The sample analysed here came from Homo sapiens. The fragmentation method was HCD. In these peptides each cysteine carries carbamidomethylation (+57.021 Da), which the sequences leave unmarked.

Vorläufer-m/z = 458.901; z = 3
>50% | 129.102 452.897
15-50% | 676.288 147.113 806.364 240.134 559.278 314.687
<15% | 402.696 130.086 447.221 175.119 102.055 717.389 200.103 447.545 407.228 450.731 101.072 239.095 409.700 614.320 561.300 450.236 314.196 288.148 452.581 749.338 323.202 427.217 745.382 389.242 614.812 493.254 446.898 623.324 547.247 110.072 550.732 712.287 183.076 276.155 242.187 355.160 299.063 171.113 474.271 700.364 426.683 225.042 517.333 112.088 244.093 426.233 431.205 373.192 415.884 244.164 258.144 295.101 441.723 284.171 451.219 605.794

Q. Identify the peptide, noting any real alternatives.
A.
1. EKDQNDQKLEK [0.99]

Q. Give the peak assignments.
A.
ion	m/z
Imm-Q	101.072
a1	102.055
y1-18	129.102
y1-17	130.086
y1	147.113
b2-18	240.134
b2	258.144
y2	276.155
y5-18(2+)	314.196
y5-17(2+)	314.687
y5(2+)	323.202
b3-18	355.160
y3	389.242
y10(3+)	415.884
precursor-18(3+)	452.897
y8-17(2+)	493.254
y4	517.333
y9(2+)	559.278
b10-18(2+)	605.794
y10-18(2+)	614.320
y10-17(2+)	614.812
y10(2+)	623.324
b6-18	712.287